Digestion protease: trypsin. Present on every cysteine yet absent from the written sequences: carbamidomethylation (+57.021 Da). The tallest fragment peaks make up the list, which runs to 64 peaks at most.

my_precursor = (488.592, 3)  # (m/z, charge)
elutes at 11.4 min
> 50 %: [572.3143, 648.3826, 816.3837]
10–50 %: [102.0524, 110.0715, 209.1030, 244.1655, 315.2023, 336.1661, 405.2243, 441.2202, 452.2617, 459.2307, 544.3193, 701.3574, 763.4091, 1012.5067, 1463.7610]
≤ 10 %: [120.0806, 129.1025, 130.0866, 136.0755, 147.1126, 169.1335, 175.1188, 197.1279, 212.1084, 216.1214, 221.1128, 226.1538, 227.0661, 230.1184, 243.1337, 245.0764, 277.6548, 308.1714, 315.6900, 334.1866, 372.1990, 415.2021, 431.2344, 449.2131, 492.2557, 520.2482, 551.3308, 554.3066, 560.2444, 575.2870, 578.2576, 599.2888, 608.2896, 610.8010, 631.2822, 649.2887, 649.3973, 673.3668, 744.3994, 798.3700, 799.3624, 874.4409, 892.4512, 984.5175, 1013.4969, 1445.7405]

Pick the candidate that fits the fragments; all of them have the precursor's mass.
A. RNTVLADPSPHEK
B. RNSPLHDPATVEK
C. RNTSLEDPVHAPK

Option C. b and y ions that find a matching peak: 2 for A, 2 for B and 17 for C.

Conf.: 0.99
Marked peaks: Imm-H at 110.0715 | y1-H2O at 129.1025 | y1-NH3 at 130.0866 | y1 at 147.1126 | internal PV-CO at 169.1335 | internal PV at 197.1279 | internal HA at 209.1030 | b4-H2O 2+ at 221.1128 | y2-H2O at 226.1538 | internal ED-H2O at 227.0661 | b4 2+ at 230.1184 | internal LE at 243.1337 | y2 at 244.1655 | internal ED at 245.0764 | b5-H2O 2+ at 277.6548 | internal VHA at 308.1714 | y3 at 315.2023 | internal PVH at 334.1866 | b3 at 372.1990 | internal PVHA at 405.2243 | a4 at 431.2344 | b4-H2O at 441.2202 | internal DPVH at 449.2131 | y4 at 452.2617 | b4 at 459.2307 | a5 at 544.3193 | y5 at 551.3308 | b5-H2O at 554.3066 | b5 at 572.3143 | b10 2+ at 575.2870 | b11 2+ at 610.8010 | y6 at 648.3826 | a6 at 673.3668 | b6 at 701.3574 | y7 at 763.4091 | b7-H2O at 798.3700 | b7-NH3 at 799.3624 | b7 at 816.3837 | y8-H2O at 874.4409 | y8 at 892.4512 | b9 at 1012.5067 | precursor at 1463.7610